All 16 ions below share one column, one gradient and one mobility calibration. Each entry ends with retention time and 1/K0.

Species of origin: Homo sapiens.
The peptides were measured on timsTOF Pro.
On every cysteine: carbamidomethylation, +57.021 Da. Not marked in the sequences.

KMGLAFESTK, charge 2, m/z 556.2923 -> 1/K0 0.890, RT 32.4 min
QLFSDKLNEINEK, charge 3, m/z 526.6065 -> 1/K0 0.819, RT 48.4 min
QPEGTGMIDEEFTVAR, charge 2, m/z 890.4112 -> 1/K0 1.097, RT 61.1 min
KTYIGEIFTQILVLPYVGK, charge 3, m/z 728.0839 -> 1/K0 0.992, RT 104.6 min
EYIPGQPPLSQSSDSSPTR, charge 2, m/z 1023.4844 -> 1/K0 1.217, RT 48.1 min
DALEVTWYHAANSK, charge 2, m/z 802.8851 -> 1/K0 1.055, RT 53.1 min
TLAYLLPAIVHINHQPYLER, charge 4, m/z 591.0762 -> 1/K0 0.861, RT 78.8 min
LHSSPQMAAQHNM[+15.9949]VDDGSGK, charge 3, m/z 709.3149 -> 1/K0 0.865, RT 20.5 min
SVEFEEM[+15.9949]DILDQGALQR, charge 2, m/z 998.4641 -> 1/K0 1.168, RT 70.1 min
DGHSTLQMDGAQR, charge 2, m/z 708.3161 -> 1/K0 0.962, RT 23.6 min
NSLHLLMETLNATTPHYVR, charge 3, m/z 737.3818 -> 1/K0 0.997, RT 73.1 min
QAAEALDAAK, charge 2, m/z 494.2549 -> 1/K0 0.812, RT 22.0 min
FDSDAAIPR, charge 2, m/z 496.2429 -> 1/K0 0.832, RT 37.3 min
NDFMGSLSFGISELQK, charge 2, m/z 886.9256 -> 1/K0 1.099, RT 88.1 min
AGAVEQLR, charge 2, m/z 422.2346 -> 1/K0 0.778, RT 21.6 min
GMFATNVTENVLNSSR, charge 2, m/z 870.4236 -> 1/K0 1.107, RT 65.7 min